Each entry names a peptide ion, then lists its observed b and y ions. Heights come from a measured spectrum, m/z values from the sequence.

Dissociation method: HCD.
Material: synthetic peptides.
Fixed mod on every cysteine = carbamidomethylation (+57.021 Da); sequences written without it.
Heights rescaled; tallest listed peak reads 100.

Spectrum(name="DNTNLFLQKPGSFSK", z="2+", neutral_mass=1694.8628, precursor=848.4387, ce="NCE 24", msms=[(147.113, 7, "y1"), (230.077, 12, "b2"), (234.145, 16, "y2"), (331.125, 9, "b3"), (381.213, 7, "y3"), (445.168, 21, "b4"), (468.245, 2, "y4"), (525.267, 4, "y5"), (558.252, 45, "b5"), (569.816, 4, "y10 2+"), (622.320, 100, "y6"), (626.358, 6, "y11 2+"), (683.380, 17, "y12 2+"), (705.320, 22, "b6"), (733.904, 30, "y13 2+"), (750.414, 46, "y7"), (790.925, 35, "y14 2+"), (818.404, 15, "b7"), (878.473, 33, "y8"), (946.463, 13, "b8"), (991.557, 54, "y9"), (1074.558, 5, "b9"), (1138.625, 67, "y10"), (1171.611, 1, "b10"), (1251.710, 14, "y11"), (1315.664, 2, "b12"), (1365.753, 8, "y12"), (1462.733, 3, "b13"), (1466.800, 1, "y13"), (1549.765, 2, "b14")])

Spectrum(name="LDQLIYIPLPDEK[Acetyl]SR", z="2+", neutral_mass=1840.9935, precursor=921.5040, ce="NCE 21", msms=[(357.177, 7, "b3"), (470.261, 14, "b4"), (583.345, 17, "b5"), (746.408, 24, "b6"), (773.379, 10, "y6"), (859.492, 38, "b7"), (886.463, 2, "y7"), (956.545, 2, "b8"), (983.516, 100, "y8"), (1069.629, 3, "b9"), (1096.600, 20, "y9"), (1259.663, 35, "y10"), (1372.747, 6, "y11"), (1485.831, 2, "y12")])

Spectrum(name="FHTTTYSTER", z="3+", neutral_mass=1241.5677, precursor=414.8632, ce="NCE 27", msms=[(175.119, 15, "y1"), (203.108, 3, "y3 2+"), (246.624, 6, "y4 2+"), (285.135, 22, "b2"), (304.162, 14, "y2"), (328.156, 3, "y5 2+"), (386.182, 5, "b3"), (405.209, 35, "y3"), (487.230, 4, "b4"), (492.241, 100, "y4"), (588.278, 17, "b5"), (655.305, 19, "y5"), (751.341, 4, "b6")])

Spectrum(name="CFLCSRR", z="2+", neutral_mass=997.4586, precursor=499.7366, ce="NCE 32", msms=[(175.119, 89, "y1"), (289.645, 6, "y4 2+"), (308.106, 100, "b2"), (331.220, 2, "y2"), (346.187, 17, "y5 2+"), (418.252, 13, "y3"), (419.721, 27, "y6 2+"), (421.190, 40, "b3"), (578.283, 25, "y4"), (581.221, 3, "b4"), (691.367, 30, "y5"), (824.354, 36, "b6"), (838.435, 3, "y6")])